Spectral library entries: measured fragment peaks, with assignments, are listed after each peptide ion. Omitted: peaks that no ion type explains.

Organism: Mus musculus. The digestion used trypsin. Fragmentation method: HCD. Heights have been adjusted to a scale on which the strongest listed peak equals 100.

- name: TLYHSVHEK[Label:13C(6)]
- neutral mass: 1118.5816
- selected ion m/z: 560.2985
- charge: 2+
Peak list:
(102.055, 4.6) (imm E); (110.072, 34.2) (imm H); (135.123, 13.5) (y1-H2O+);
(136.076, 34.4) (imm Y); (136.106, 10.3) (y1-NH3+); (153.133, 12.6) (y1+);
(187.144, 100.0) (a2+); (215.139, 24.8) (b2+); (225.098, 3.9) (int(HS));
(264.165, 14.5) (y2-H2O+); (267.109, 11.3) (int(HE)); (273.135, 6.2) (int(YH-CO));
(282.176, 7.8) (y2+); (301.130, 15.8) (int(YH)); (306.156, 6.4) (int(HSV-H2O));
(324.167, 11.1) (int(HSV)); (362.695, 6.5) (y6-H2O++); (371.700, 17.3) (y6++);
(388.162, 4.2) (int(YHS)); (419.234, 19.0) (y3+); (444.227, 3.8) (y7-H2O++);
(453.208, 4.7) (int(SVHE)); (453.233, 9.3) (y7++); (461.226, 4.1) (int(HSVH));
(518.304, 6.7) (y4+); (584.282, 3.9) (b5-H2O+); (605.335, 22.7) (y5+);
(683.353, 5.9) (b6-H2O+); (742.394, 15.8) (y6+); (905.458, 16.1) (y7+)
Est. probability: 0.99

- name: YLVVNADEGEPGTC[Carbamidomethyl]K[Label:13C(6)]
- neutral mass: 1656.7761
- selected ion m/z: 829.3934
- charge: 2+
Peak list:
(136.076, 52.5) (imm Y); (153.133, 6.1) (y1+); (186.088, 4.2) (int(NA));
(199.107, 5.5) (int(EP-CO)); (227.102, 19.0) (int(EP)); (249.160, 76.1) (a2+);
(277.155, 88.4) (b2+); (313.163, 6.8) (y2+); (316.113, 6.9) (int(ADE));
(376.223, 18.7) (b3+); (416.159, 6.5) (int(PGTC[Carbamidomethyl])); (550.273, 16.7) (y5-H2O+);
(568.285, 100.0) (y5+); (754.347, 13.6) (y7+); (883.391, 6.6) (y8+);
(998.419, 6.5) (y9+); (1069.449, 6.5) (y10+); (1183.498, 12.4) (y11+);
(1282.555, 4.8) (y12+); (1381.628, 4.7) (y13+)
Est. probability: 0.99

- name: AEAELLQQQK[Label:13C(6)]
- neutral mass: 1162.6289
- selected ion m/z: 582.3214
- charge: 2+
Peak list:
(102.056, 30.5) (imm E); (135.122, 18.6) (y1-H2O+); (136.107, 10.6) (y1-NH3+);
(153.133, 18.8) (y1+); (173.092, 79.8) (a2+); (183.077, 11.3) (b2-H2O+);
(201.087, 100.0) (b2+); (242.150, 11.1) (int(LQ)); (257.125, 12.3) (int(QQ));
(263.181, 5.6) (y2-H2O+); (264.165, 10.2) (y2-NH3+); (272.124, 21.0) (b3+);
(314.172, 17.8) (int(AEL)); (330.129, 5.8) (int(EAE)); (391.241, 15.0) (y3-H2O+);
(392.224, 16.7) (y3-NH3+); (409.250, 6.9) (y3+); (519.297, 7.2) (y4-H2O+);
(520.282, 14.1) (y4-NH3+); (537.309, 11.1) (y4+); (650.394, 27.7) (y5+);
(763.477, 16.8) (y6+); (892.519, 6.7) (y7+); (963.556, 14.4) (y8+)
Est. probability: 0.99

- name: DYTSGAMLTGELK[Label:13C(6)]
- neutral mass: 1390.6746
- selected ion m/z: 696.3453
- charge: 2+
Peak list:
(135.122, 8.9) (y1-H2O+); (136.076, 26.0) (imm Y); (136.106, 2.3) (y1-NH3+);
(153.133, 10.3) (y1+); (159.076, 2.9) (int(TG)); (161.092, 6.0) (int(TS-CO));
(171.076, 7.6) (int(TS-H2O)); (189.087, 2.2) (int(TS)); (216.098, 2.3) (int(SGA));
(251.103, 100.0) (a2+); (266.217, 11.6) (y2+); (279.097, 18.9) (b2+);
(288.119, 9.4) (int(TGE)); (317.146, 2.3) (int(TSGA)); (362.135, 6.4) (b3-H2O+);
(380.145, 2.1) (b3+); (401.203, 6.9) (int(LTGE)); (452.282, 11.6) (y4+);
(553.329, 15.2) (y5+); (666.414, 11.7) (y6+); (797.451, 12.2) (y7+);
(868.488, 7.4) (y8+); (925.511, 18.6) (y9+); (1012.544, 14.7) (y10+);
(1113.593, 10.0) (y11+)
Est. probability: 0.99

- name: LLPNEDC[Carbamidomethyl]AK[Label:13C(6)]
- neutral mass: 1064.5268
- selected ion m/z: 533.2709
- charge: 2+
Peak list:
(133.043, 3.3) (imm C(cam)); (135.122, 14.8) (y1-H2O+); (136.106, 7.8) (y1-NH3+);
(153.133, 15.1) (y1+); (184.108, 8.9) (int(PN-CO)); (199.181, 100.0) (a2+);
(206.159, 2.9) (y2-H2O+); (212.103, 27.9) (int(PN)); (224.170, 8.6) (y2+);
(227.175, 12.0) (b2+); (232.075, 4.3) (int(C[Carbamidomethyl]A)); (244.093, 6.6) (int(NE));
(341.145, 12.5) (int(PNE)); (359.120, 5.0) (int(NED)); (384.201, 31.1) (y3+);
(387.096, 4.4) (int(EDC[Carbamidomethyl]-H2O)); (405.107, 3.6) (int(EDC[Carbamidomethyl])); (411.673, 14.6) (y7-NH3++);
(420.186, 43.6) (y7++); (456.172, 18.9) (int(PNED)); (499.228, 20.1) (y4+);
(610.260, 5.6) (y5-H2O+); (616.203, 5.5) (int(PNEDC[Carbamidomethyl])); (628.270, 27.4) (y5+);
(687.240, 4.2) (int(PNEDC[Carbamidomethyl]A)); (725.286, 13.5) (y6-NH3+); (742.313, 70.9) (y6+);
(821.354, 3.0) (y7-H2O+); (839.366, 55.4) (y7+)
Est. probability: 0.99